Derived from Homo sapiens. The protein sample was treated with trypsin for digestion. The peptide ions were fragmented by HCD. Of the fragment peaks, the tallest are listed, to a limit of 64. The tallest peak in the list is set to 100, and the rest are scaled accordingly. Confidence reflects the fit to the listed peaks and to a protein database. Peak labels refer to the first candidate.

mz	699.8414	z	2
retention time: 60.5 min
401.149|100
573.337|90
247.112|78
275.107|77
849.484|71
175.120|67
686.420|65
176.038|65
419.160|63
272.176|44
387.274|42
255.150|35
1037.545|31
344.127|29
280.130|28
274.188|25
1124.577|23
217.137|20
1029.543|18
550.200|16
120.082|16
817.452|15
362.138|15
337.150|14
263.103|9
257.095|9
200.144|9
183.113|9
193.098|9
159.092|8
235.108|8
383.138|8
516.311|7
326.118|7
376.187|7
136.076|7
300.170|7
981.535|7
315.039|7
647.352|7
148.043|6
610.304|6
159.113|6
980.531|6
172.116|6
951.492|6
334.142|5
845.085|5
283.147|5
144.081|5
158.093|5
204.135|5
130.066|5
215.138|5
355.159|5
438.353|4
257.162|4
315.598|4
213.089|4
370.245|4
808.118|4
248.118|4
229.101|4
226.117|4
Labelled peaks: 175.120 y1 | 274.188 y2 | 387.274 y3 | 516.311 y4 | 573.337 y5 | 686.420 y6 | 849.484 y7 | 980.531 y8 | 1037.545 y9 | 1124.577 y10 | 275.107 b2 | 362.138 b3 | 419.160 b4 | 550.200 b5 | 158.093 y1-NH3 | 257.162 y2-NH3 | 370.245 y3-NH3 | 257.095 b2-H2O | 344.127 b3-H2O | 401.149 b4-H2O | 247.112 a2 | 334.142 a3 | 136.076 imm. Y | 981.535 y8 M+1
Suggested sequence: (ac)-MTSGMYLGEIVR - 99%
Mods: acetylation on the N-terminus
Chemical formula: C60H99N15O19S2
Bond coverage: 10 of 11
Protein: Hexokinase HKDC1 (HKDC1, Q2TB90)
Protein positions: 743-754
Observed mass: 1397.668 Da
Order not shown by the fragments: M1-T2